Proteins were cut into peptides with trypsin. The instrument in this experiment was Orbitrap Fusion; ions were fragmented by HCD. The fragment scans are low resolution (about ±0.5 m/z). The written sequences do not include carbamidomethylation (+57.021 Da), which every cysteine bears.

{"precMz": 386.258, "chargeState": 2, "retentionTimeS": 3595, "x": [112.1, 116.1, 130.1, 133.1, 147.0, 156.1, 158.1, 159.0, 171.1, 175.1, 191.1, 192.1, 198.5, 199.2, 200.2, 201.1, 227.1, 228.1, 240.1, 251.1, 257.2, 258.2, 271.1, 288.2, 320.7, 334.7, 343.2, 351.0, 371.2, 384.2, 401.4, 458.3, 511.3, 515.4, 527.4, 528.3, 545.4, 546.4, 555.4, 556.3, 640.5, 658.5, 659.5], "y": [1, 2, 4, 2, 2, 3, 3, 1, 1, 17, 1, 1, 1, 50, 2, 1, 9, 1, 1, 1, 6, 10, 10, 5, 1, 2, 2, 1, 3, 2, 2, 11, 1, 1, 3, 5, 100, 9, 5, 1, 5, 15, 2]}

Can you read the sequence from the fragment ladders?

The precursor's neutral mass is 770.501 Da, given m/z 386.258 and charge 2+.

y series, C-terminal end first, starting from the mass of water plus a proton (19.018):
y1 175.1: +156.1 = R
y2 288.2: +113.1 = L/I
y4 458.3: +170.1 = a gap that may be A + V, or G + L/I (this step gives no order)
y5 545.4: +87.1 = S
y6 658.5: +113.1 = L/I
Subtract the last y ion from the whole peptide (MH+): 113.0 = L/I

b ladder as read from the N-terminus, with a proton (1.007) as the base:
b2 227.1: +226.1 = a gap that may be E + P, or L/I + L/I (this step gives no order)
b4 371.2: +144.1 = a gap that may be G + S (this step gives no order)
From the last b ion to the whole peptide (MH+ - H2O): 382.3 = an unresolved gap

The complement of y 458.3 lies 57.0 from b 371.2: G
The complement of y 288.2 lies 113.1 from b 371.2: L/I

Match = LLSGILR, mass (calc.) = 770.501 Da. Note that the steps do not separate L from I.

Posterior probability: 98%
Fragment matches: [(158.1, "y1-17"), (175.1, "y1"), (199.2, "a2"), (227.1, "b2"), (271.1, "y2-17"), (288.2, "y2"), (343.2, "a4"), (371.2, "b4"), (458.3, "y4"), (527.4, "y5-18"), (528.3, "y5-17"), (545.4, "y5"), (546.4, "y5 M+1"), (640.5, "y6-18"), (658.5, "y6"), (659.5, "y6 M+1")]